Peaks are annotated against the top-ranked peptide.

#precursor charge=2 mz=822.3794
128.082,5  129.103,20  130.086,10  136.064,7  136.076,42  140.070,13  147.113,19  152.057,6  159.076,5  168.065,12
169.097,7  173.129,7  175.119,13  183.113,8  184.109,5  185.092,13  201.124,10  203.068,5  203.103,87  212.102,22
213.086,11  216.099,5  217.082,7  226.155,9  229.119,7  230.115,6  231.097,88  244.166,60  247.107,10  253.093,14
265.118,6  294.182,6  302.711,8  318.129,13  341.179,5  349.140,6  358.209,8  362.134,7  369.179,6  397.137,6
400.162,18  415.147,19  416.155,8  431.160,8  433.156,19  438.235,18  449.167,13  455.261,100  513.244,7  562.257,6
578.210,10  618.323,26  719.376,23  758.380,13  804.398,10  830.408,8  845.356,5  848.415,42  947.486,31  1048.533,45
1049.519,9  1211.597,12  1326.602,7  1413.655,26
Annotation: 147.113 y1 | 244.166 y2 | 358.209 y3 | 455.261 y4 | 618.323 y5 | 719.376 y6 | 848.415 y7 | 947.486 y8 | 1048.533 y9 | 1211.597 y10 | 1413.655 y12 | 231.097 b2 | 318.129 b3 | 433.156 b4 | 129.103 y1-H2O | 130.086 y1-NH3 | 226.155 y2-H2O | 341.179 y3-NH3 | 438.235 y4-NH3 | 830.408 y7-H2O | 213.086 b2-H2O | 415.147 b4-H2O | 578.210 b5-H2O | 203.103 a2 | 173.129 int TV-CO | 183.113 int TV-H2O | 184.109 int PN-CO | 201.124 int TV | 203.068 int SD | 212.102 int PN | 217.082 int ES | 229.119 int VE | 247.107 int YT-H2O | 265.118 int YT | 136.076 Imm-Y
Plausible peptides:
  TESDYTVETYPNPK - 99%
Calculated monoisotopic mass: 1642.7362 Da
Precursor mass error: +4.9 ppm
Bonds covered: 12 of 13
Order taken from the database: T1-E2

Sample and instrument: Species in the dataset: Caenorhabditis elegans and Homo sapiens. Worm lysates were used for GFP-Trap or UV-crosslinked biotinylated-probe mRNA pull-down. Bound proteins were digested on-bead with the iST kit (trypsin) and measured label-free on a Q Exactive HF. Proteolytic enzyme: trypsin. Note that the data were acquired on Q Exactive HF with HCD fragmentation.